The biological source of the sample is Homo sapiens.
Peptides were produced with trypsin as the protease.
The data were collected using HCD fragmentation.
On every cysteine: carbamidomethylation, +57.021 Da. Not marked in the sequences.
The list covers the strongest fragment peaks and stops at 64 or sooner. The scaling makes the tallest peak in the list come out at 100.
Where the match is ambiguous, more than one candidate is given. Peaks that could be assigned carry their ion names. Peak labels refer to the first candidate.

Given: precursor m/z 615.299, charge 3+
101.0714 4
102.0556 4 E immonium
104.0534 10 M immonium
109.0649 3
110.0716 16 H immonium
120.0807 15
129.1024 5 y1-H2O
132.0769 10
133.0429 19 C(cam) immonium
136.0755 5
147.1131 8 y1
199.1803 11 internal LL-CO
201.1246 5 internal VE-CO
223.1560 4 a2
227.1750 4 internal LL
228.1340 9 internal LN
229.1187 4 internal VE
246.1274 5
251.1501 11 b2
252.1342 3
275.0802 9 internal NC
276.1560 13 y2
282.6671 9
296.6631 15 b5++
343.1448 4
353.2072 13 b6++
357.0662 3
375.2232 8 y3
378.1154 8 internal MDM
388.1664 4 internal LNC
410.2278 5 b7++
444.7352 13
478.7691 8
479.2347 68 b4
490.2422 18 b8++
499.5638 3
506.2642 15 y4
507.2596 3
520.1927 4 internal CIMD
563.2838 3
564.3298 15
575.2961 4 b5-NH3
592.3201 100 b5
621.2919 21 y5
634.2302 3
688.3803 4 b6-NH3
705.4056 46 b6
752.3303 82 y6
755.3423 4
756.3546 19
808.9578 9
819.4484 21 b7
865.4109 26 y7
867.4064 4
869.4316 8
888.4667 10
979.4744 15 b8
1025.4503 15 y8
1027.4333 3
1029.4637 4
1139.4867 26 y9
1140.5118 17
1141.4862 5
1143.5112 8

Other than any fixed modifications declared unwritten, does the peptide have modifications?
Nope.

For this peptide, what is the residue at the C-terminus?
K = lysine.

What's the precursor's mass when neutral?
The neutral mass is 1842.875 Da, from (m/z − 1.00728) × 3.

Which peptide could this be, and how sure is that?
HLNNLLNCIMDMVEK
Reliability: almost certain, 99%

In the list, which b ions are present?
b2, b4, b5, b6, b7 and b8.

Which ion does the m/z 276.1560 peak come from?
The ion at m/z 276.1560 is y2, corresponding to the last 2 residues (EK), charge 1+.

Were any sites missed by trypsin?
No site was missed.

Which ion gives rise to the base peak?
The ion b5 accounts for m/z 592.3201: the first 5 residues (HLNNL), charge 1+.